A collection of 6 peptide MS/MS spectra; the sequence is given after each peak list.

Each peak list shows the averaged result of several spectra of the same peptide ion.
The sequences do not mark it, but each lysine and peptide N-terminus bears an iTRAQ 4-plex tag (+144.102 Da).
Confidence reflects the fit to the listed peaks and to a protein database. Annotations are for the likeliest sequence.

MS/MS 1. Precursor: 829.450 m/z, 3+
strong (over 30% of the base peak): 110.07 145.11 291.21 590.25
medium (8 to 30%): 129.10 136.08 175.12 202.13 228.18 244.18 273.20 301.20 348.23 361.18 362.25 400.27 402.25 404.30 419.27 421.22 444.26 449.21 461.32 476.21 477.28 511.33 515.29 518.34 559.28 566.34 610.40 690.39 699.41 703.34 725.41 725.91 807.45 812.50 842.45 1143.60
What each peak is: intact tag (145.11) | b1 (244.18) | y1-H2O (273.20) | y1 (291.21) | y2 (362.25) | y3 (461.32) | b4 (511.33) | y4 (518.34) | b5 (610.40) | y6 (690.39)
Peptide matches:
#1 VPVAVQGEDTVQSLTQGDGVAK | fairly high, 90%
Matched intensity: 35%; Bond coverage: 8 of 21

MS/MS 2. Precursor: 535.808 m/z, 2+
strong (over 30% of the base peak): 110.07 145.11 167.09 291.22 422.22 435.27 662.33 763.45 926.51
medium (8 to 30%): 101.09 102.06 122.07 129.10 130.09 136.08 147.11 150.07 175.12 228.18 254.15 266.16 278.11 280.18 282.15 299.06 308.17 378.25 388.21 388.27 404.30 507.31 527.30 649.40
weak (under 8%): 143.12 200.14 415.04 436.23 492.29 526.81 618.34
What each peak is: immonium Y (136.08) | intact tag (145.11) | a1 (280.18) | y1 (291.22) | b1 (308.17) | y2 (378.25) | b2 (422.22) | y3 (435.27) | a3 (507.31) | parent-H2O++ (526.81) | parent-NH3++ (527.30) | b4-H2O (618.34) | y5 (649.40) | y6 (763.45)
Peptide matches:
#1 YNITGSK | high, 99%
Matched intensity: 47%; Bond coverage: 5 of 6

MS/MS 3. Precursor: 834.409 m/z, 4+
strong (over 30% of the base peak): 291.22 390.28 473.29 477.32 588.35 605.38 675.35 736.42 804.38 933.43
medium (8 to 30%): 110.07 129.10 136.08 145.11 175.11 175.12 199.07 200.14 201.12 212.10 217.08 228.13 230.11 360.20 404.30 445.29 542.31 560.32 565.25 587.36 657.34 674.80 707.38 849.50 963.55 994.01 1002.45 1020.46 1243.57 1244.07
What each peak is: immonium H (110.07) | intact tag (145.11) | internal-ES-H2O (199.07) | internal-NI-CO (200.14) | internal-IS (201.12) | internal-ES (217.08) | internal-NI (228.13) | y1 (291.22) | b2 (360.20) | y2 (390.28) | a3 (445.29) | b3 (473.29) | y3 (477.32) | b4-H2O (542.31) | b4 (560.32) | y4-H2O (587.36) | y4-NH3 (588.35) | y4 (605.38) | b5-H2O (657.34) | b5 (675.35) | y11++ (707.38) | y5 (736.42) | b6 (804.38) | y6 (849.50) | b7 (933.43) | y7 (963.55) | y16++ (994.01) | b8-H2O (1002.45) | b8 (1020.46) | b21++ (1243.57) | b21++ isotope (1244.07)
Peptide matches:
#1 TNISDEESEQATEMLVHNAQNLMQSVK | high, 99%
Matched intensity: 86%; Bond coverage: 16 of 26

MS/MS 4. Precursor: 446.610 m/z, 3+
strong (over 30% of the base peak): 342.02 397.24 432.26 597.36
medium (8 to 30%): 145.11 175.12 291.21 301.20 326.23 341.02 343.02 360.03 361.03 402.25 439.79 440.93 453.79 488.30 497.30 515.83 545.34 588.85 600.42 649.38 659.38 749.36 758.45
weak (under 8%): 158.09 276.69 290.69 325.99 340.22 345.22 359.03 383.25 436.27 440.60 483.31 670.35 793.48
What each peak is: intact tag (145.11) | y1-NH3 (158.09) | y1 (175.12) | b2++ (290.69) | b3++ (340.22) | y3 (345.22) | b4++ (397.24) | y4 (432.26) | parent-H2O+++ (440.60) | parent-NH3+++ (440.93) | b5++ (453.79) | b6-H2O++ (488.30) | b6++ (497.30) | y8++ (515.83) | y5 (545.34) | y6 (659.38) | y7 (758.45) | b4 (793.48)
Peptide matches:
#1 YKVNLSVAR | high, 99%
Matched intensity: 46%; Bond coverage: 7 of 8

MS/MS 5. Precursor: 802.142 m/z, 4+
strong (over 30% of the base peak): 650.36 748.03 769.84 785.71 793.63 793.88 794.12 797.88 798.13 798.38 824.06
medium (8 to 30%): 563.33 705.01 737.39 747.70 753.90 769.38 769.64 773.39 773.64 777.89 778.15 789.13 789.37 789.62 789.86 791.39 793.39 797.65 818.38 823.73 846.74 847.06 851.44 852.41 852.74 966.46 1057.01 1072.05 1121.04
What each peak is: y4 (563.33) | y5 (650.36) | b14+++ (705.01) | y6 (737.39) | b15+++ (747.70) | b15+++ isotope (748.03) | b16+++ (785.71) | parent-H2O++++ (797.65) | parent-NH3++++ (797.88) | parent-NH3++++ isotope (798.13) | parent-NH3++++ 2nd isotope (798.38) | b17+++ (823.73) | b17+++ isotope (824.06) | y7 (851.44) | b18+++ (852.74) | b14++ (1057.01) | b15-H3PO4++ (1072.05) | b15++ (1121.04)
Peptide matches:
#1 VDDIKKENDS[Phospho]VNNEQNNSSGNTK | fairly high, 90%
Matched intensity: 58%; Bond coverage: 6 of 22

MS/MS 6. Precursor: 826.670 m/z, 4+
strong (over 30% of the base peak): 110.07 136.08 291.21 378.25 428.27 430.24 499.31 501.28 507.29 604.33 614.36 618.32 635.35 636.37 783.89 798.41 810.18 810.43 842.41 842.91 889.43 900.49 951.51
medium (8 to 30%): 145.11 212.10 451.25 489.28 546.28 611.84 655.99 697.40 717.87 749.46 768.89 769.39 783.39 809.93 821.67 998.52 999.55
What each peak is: immonium H (110.07) | immonium Y (136.08) | intact tag (145.11) | y1 (291.21) | y2 (378.25) | y3-H2O (489.28) | y3 (507.29) | b3 (546.28) | y4-NH3 (618.32) | y4 (635.35) | b9++ (717.87) | b10++ (783.39) | b10++ isotope (783.89) | y5 (798.41) | b12++ (889.43) | y7 (998.52)
Peptide matches:
#1 THYPNFKEEMPDLSNLTSLYQESK | fairly high, 90%
Matched intensity: 41%; Bond coverage: 10 of 23

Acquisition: The sample comes from Plasmodium falciparum. MS/MS fragmentation: HCD.